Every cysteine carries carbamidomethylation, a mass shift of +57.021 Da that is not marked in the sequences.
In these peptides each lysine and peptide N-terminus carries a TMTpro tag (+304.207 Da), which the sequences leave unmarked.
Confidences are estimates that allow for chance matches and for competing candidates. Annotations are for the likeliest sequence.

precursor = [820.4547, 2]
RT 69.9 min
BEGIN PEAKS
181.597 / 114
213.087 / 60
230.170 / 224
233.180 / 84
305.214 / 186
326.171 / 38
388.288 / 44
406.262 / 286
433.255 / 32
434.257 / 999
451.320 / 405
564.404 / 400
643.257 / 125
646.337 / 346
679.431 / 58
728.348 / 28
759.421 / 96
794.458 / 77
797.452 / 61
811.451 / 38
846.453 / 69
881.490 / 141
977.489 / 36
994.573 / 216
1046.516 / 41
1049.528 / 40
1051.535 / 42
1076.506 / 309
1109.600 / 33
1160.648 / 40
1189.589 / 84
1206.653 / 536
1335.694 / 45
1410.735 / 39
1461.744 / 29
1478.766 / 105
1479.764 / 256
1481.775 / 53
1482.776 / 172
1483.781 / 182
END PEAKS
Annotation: 451.320 is y_1 +K | 564.404 is y_2 +I | 679.431 is y_3 +D | 794.458 is y_4 +S(+27.99) | 881.490 is y_5 +S | 994.573 is y_6 +L | 1109.600 is y_7 +D | 1206.653 is y_8 +P | 434.257 is b_1 +E | 646.337 is b_3 +PD | 759.421 is b_4 +L | 846.453 is b_5 +S | 1076.506 is b_7 +S(+27.99)D | 1189.589 is b_8 +I | 406.262 is a_1 | 811.451 is prec-H2O++ | 213.087 is internal-PD | 326.171 is internal-PDL | 643.257 is internal-PDLSS(+27.99)D | 305.214 is tag ion
Candidates:
1. EPDLSS(+27.99)DIK	0.90
Modified residues: formylation on S6 | Mass error: -0.8 ppm | Precursor neutral mass: 1638.895 Da

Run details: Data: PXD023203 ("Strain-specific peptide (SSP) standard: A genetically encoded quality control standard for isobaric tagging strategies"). Source species: Mus musculus. For digestion, trypsin was used. Instrument used: Orbitrap Eclipse. Fragmentation used: HCD.